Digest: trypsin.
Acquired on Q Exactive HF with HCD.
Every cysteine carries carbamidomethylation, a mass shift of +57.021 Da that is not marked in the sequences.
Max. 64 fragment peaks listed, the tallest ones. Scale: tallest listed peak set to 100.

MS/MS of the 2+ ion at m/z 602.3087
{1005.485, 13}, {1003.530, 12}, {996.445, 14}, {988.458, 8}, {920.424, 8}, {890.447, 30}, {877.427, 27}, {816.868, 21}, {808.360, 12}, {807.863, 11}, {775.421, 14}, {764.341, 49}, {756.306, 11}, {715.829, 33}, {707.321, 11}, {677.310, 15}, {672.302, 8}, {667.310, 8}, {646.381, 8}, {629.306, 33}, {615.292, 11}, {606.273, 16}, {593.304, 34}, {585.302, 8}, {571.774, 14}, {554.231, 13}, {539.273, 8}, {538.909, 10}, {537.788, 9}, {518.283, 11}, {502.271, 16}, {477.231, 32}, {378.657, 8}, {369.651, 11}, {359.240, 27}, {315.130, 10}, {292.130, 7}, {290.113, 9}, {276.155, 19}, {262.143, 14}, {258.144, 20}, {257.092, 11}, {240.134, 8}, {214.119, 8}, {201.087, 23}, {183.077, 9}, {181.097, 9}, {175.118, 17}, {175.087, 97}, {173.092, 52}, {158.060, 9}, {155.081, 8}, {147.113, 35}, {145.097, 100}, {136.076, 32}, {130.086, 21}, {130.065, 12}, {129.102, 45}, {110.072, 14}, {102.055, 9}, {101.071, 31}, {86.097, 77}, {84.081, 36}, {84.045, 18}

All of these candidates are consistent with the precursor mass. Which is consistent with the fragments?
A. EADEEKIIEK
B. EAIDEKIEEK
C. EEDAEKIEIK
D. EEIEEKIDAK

B
Matches among the b and y ions: 6 for A, 10 for B, 2 for C and 2 for D.

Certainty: 0.99
Matched peaks: imm E-18 = 84.045, imm K-17 = 84.081, imm L/I = 86.097, a1 = 102.055, y1-18 = 129.102, y1-17 = 130.086, y1 = 147.113, a2 = 173.092, b2-18 = 183.077, b2 = 201.087, y2-18 = 258.144, y2 = 276.155, y8^2 = 502.271, y4 = 518.283, y9^2 = 537.788, parent-18^2 = 593.304, y5 = 646.381, y6 = 775.421, y7 = 890.447, y8 = 1003.530